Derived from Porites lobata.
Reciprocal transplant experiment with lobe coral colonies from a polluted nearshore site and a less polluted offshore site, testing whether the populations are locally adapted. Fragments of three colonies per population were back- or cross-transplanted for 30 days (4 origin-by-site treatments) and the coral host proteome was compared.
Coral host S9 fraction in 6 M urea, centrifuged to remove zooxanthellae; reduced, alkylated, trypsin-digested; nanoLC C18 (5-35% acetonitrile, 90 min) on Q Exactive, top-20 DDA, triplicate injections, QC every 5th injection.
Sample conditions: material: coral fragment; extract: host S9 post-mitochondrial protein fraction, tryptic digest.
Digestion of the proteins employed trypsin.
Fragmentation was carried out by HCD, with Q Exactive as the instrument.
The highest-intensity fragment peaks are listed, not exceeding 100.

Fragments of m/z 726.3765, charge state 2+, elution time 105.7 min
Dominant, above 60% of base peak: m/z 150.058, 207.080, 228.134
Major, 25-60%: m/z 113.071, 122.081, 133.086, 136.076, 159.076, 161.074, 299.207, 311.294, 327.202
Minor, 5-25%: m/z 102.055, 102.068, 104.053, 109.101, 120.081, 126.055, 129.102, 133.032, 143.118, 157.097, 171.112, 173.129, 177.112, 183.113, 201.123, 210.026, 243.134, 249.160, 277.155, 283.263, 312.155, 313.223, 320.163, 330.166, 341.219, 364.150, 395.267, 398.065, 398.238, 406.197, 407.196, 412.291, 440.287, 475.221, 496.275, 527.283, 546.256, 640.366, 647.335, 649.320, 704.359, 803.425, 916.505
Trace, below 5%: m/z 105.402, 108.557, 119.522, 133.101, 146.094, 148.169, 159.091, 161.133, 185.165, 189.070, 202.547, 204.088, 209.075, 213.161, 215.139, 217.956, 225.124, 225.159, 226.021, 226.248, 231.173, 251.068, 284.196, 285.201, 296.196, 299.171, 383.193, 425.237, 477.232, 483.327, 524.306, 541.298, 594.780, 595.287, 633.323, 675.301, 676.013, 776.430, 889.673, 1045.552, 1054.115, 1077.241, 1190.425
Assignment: GVAVIAEYLESLGM
Confidence: 99%
Other candidates: none in contention
Calculated monoisotopic mass: 1450.7378 Da
Mass error: +0.5 ppm
Matched intensity: 58%
Protein: Profilin (PLOB_00014930, A0ABN8NEQ9)
Organism: Porites lobata
Ion assignments:
mz,ion
150.058,y1+
207.080,y2+
320.163,y3+
407.196,y4+
649.320,y6+
157.097,b2+
228.134,b3+
327.202,b4+
440.287,b5+
640.366,b7+
803.425,b8+
916.505,b9+
1045.552,b10+
189.070,y2-H2O+
129.102,a2+
299.207,a4+
412.291,a5+
143.118,internal-VA-CO
171.112,internal-VA
173.129,internal-SL-CO
183.113,internal-SL-H2O
185.165,internal-VI-CO
201.123,internal-SL
213.161,internal-VI
215.139,internal-LE-CO
225.124,internal-LE-H2O
243.134,internal-LE
249.160,internal-YL-CO
277.155,internal-YL
284.196,internal-AVI
312.155,internal-LES-H2O
330.166,internal-LES
364.150,internal-AEY
406.197,internal-EYL
477.232,internal-IAEY
102.055,E immonium
104.053,M immonium
136.076,Y immonium